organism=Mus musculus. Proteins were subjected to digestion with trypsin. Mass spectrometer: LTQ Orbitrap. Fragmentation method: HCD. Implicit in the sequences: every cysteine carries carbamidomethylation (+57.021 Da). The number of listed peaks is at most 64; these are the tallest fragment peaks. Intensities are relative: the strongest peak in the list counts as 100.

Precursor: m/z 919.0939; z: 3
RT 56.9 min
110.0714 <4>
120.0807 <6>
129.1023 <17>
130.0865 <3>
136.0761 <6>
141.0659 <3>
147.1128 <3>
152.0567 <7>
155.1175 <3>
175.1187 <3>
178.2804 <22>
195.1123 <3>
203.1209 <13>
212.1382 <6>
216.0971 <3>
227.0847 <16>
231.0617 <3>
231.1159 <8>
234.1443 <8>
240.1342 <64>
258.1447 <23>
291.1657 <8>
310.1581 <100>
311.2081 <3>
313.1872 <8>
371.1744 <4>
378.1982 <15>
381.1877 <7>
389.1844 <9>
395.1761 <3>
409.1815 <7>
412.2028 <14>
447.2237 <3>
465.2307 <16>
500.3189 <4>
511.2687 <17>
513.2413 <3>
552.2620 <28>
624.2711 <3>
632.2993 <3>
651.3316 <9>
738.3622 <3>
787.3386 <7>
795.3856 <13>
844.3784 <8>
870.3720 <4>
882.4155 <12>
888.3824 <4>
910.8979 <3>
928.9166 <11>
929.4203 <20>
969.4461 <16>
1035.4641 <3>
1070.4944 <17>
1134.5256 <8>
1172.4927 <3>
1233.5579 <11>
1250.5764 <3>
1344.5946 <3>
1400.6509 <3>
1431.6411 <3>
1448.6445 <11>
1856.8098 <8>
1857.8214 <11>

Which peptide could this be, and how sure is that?
#1 GTVMVGK(bio)PSSHSQYTSSGSVSSSGSK (prob. 90%)

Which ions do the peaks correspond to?
110.0714: H immonium, 129.1023: y1-H2O, 130.0865: y1-NH3, 136.0761: Y immonium, 141.0659: b2-H2O, 147.1128: y1, 203.1209: internal-VM-CO, 216.0971: internal-SQ, 231.1159: internal-VM, 234.1443: y2, 240.1342: b3-H2O, 258.1447: b3, 291.1657: y3, 371.1744: b4-H2O, 378.1982: y4, 389.1844: b4, 409.1815: internal-PSSH, 412.2028: internal-GK(bio), 447.2237: y5-H2O, 465.2307: y5, 511.2687: internal-VGK(bio), 552.2620: y6, 624.2711: internal-PSSHSQ, 651.3316: y7, 738.3622: y8, 795.3856: y9, 882.4155: y10, 928.9166: y19++, 929.4203: y19++ isotope, 969.4461: y11, 1070.4944: y12, 1233.5579: y13, 1344.5946: y14-NH3, 1448.6445: y15, 1856.8098: y19, 1857.8214: y19 isotope

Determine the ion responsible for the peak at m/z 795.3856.
m/z 795.3856 is labelled y9, which refers to the last 9 residues (GSVSSSGSK), charge 1+.